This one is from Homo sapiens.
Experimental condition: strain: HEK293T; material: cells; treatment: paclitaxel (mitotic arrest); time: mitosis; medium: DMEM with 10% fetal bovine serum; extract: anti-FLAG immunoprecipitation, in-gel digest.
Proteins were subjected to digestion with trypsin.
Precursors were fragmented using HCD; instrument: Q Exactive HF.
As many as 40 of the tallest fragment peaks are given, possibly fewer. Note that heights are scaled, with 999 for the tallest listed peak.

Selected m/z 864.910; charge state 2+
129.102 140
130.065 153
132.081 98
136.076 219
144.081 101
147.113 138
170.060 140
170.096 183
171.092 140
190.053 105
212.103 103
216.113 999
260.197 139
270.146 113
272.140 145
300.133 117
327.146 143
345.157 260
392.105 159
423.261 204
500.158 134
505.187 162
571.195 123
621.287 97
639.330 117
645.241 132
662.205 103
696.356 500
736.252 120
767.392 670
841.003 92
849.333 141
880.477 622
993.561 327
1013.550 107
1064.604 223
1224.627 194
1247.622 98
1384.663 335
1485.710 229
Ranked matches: {"[+57.0215]-WTC[+57.0215]C[+57.0215]ALLAGSEYLK": 0.90}
Modifications: carbamidomethylation on the N-terminus, carbamidomethylation on C3 and carbamidomethylation on C4; Formula: C76H117N19O23S2; Theoretical neutral mass: 1727.8011 Da; Explained intensity: 73%; Precursor neutral mass: 1727.805 Da; Residues the ladder does not order: S10-E11
Assignments: y1-H2O at 129.102, Imm-Y at 136.076, y1 at 147.113, a1 at 216.113, y2 at 260.197, b2-H2O at 327.146, b2 at 345.157, internal C[+57.0215]C[+57.0215]A at 392.105, y3 at 423.261, b3 at 505.187, y5 at 639.330, y6 at 696.356, b5 at 736.252, y7 at 767.392, b6 at 849.333, y8 at 880.477, y9 at 993.561, y10 at 1064.604, y11 at 1224.627, y12 at 1384.663, y13 at 1485.710